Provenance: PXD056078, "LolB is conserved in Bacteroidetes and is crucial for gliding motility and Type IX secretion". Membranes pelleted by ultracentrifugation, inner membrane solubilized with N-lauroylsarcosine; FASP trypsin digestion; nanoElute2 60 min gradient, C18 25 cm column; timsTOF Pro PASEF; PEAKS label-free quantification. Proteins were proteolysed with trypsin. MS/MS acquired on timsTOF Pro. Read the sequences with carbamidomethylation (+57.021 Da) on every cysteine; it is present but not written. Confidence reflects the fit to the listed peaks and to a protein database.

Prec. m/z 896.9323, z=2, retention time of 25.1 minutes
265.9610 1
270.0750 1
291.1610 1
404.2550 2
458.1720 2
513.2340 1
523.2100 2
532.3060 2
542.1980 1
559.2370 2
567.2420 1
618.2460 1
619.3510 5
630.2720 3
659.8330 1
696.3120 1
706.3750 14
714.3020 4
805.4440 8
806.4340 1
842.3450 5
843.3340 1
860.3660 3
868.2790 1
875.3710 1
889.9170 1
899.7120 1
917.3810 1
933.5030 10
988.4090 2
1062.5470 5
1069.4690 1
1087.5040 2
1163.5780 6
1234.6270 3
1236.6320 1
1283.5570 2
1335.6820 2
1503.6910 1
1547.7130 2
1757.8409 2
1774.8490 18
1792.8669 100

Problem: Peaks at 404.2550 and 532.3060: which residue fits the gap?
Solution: The gap comes to 128.0510. The residue that fits is glutamine (Q), residue mass 128.0586.

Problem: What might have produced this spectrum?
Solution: LDDNTATEGAVSSQLSGK (prob. 99%)

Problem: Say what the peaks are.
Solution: 291.1610 (y(3)) | 404.2550 (y(4)) | 532.3060 (y(5)) | 559.2370 (b(5)) | 619.3510 (y(6)) | 630.2720 (b(6)) | 659.8330 (y(14)-NH3^2) | 706.3750 (y(7)) | 714.3020 (b(7)-NH3) | 805.4440 (y(8)) | 842.3450 (b(8)-H2O) | 843.3340 (b(8)-NH3) | 860.3660 (b(8)) | 917.3810 (b(9)) | 933.5030 (y(10)) | 988.4090 (b(10)) | 1062.5470 (y(11)) | 1069.4690 (b(11)-H2O) | 1087.5040 (b(11)) | 1163.5780 (y(12)) | 1234.6270 (y(13)) | 1335.6820 (y(14)) | 1547.7130 (y(16)-NH3) | 1792.8669 (precursor)

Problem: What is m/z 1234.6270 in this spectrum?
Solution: The annotation at m/z 1234.6270 is y(13), which stands for the last 13 residues (ATEGAVSSQLSGK), charge 1+.

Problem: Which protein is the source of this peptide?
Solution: Long-chain fatty acid transport protein (SAMN05444388_101530, A0A1M5GR50), residues 128 to 145.

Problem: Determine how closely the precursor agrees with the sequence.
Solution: The error is +0.8 ppm relative to the theoretical m/z of 896.9316.